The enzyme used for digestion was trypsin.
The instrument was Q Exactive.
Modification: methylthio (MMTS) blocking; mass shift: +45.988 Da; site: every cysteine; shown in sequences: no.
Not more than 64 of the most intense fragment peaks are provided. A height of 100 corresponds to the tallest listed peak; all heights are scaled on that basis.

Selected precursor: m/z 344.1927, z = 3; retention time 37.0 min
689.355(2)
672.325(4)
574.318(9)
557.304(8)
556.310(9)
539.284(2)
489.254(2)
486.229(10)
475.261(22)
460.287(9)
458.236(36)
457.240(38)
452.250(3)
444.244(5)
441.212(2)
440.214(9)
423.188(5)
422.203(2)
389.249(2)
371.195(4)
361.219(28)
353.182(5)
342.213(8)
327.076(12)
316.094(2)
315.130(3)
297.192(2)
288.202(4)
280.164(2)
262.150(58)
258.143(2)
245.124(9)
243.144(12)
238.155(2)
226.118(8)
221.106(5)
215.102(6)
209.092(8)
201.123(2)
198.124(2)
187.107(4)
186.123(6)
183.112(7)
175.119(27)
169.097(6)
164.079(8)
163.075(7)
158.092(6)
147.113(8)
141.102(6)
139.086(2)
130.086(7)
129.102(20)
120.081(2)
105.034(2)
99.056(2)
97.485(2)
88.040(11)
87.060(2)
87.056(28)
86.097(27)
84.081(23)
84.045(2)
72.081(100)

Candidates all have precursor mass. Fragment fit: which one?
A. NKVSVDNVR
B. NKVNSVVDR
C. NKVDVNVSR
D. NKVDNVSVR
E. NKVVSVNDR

C, i.e. NKVDVNVSR. Match counts for b and y ions: 4 for A, 4 for B, 9 for C, 7 for D and 4 for E.

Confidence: 99%
Fragment assignments: immonium V 72.08, immonium K-NH3 84.08, a(1) 87.06, immonium D 88.04, y(1)-NH3 158.09, int VS-H2O 169.10, y(1) 175.12, int VS 187.11, int VD 215.10, b(2)-NH3 226.12, b(2) 243.14, y(2)-NH3 245.12, y(2) 262.15, b(3) 342.21, y(3) 361.22, b(4)-NH3 440.21, b(4) 457.24, y(4)-NH3 458.24, y(4) 475.26, b(5)-NH3 539.28, b(5) 556.31, y(5)-NH3 557.30, y(6)-NH3 672.33, y(6) 689.36